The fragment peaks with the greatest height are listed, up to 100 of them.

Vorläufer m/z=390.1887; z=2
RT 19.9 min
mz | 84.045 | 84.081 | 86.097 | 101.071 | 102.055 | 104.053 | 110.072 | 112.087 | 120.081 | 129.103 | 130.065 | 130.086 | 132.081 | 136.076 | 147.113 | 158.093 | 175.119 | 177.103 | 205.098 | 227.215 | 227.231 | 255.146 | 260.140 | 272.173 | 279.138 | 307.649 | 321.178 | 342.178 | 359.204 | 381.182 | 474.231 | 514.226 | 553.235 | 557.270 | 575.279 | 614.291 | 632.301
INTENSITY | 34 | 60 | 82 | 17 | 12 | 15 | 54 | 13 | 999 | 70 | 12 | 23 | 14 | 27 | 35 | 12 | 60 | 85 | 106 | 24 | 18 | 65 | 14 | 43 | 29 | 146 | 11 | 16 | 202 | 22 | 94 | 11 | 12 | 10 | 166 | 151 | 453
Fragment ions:
- 175.119: y1
- 272.173: y2
- 359.204: y3
- 474.231: y4
- 575.279: y5
- 632.301: y6
- 205.098: b2
- 158.093: y1-NH3
- 255.146: y2-NH3
- 342.178: y3-NH3
- 557.270: y5-H2O
- 279.138: y5-H2O++
- 614.291: y6-H2O
- 307.649: y6-H2O++
- 177.103: a2
- 381.182: p-H2O++
- 112.087: Imm-R-NH3
- 120.081: Imm-F
Candidate sequences:
1. FGTDSPR	99%
PTMs: none; Elemental formula: C33H50N10O12; Calculated monoisotopic mass: 778.3610 Da; Intensity explained: 83%; Backbone bonds with an ion: 6 of 6; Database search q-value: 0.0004; Protein's organism: Danio rerio; Residues the ladder does not order: none

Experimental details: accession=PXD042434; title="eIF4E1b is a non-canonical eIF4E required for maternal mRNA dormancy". organism=Danio rerio. Cleavage enzyme: trypsin. Fragmentation = HCD.